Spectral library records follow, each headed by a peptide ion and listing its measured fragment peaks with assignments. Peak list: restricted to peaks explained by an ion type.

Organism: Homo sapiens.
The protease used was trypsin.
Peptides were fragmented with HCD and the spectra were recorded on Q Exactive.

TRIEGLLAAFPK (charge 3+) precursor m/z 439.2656
244.166=100 = y2
557.306=72 = b5
642.396=56 = a6
670.389=53 = b6
533.312=31 = y5
226.156=20 = y2-18
462.269=20 = y4
500.280=19 = b4
391.237=16 = y3
185.128=11 = internal LA
Probability correct: 0.99